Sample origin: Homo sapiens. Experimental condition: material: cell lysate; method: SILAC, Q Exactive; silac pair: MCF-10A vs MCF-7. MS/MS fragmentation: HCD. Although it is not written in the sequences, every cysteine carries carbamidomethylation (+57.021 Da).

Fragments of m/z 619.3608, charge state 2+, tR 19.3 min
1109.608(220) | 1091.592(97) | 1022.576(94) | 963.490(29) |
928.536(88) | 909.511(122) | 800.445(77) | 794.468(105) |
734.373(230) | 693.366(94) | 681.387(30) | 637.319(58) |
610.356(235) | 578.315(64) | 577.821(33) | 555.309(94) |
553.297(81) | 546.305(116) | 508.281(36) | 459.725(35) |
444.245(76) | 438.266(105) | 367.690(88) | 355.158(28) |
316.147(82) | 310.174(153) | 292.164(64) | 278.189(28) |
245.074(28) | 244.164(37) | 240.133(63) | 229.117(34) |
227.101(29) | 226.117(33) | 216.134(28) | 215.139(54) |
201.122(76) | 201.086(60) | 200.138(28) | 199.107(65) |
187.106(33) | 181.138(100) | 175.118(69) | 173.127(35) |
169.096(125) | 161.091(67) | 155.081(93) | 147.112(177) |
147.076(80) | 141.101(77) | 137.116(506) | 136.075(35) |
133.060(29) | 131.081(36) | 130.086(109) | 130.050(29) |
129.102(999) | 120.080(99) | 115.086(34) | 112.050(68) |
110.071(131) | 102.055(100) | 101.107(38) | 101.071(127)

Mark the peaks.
{"y1": 147.112, "y2": 310.174, "y3": 438.266, "y4": 553.297, "y5": 681.387, "y6": 794.468, "y8": 1022.576, "y9": 1109.608, "y9^2": 555.309, "b2": 216.134, "b4": 444.245, "b7": 800.445, "b8": 928.536, "b9": 1091.592, "b9^2": 546.305, "y1-H2O": 129.102, "y1-NH3": 130.086, "y2-H2O": 292.164, "b2-NH3": 199.107, "a1": 101.107, "prec-H2O^2": 610.356, "internal SID": 316.147, "immonium Y": 136.075}

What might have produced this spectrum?
- KSIDLKDKYK (confidence 99%)

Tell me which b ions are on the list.
b2, b4, b7, b8 and b9.

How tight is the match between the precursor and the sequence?
m/z (calc) = 619.3612; error = -0.6 ppm.

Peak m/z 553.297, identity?
m/z 553.297 is due to y4, that is, the last 4 residues (DKYK), charge 1+.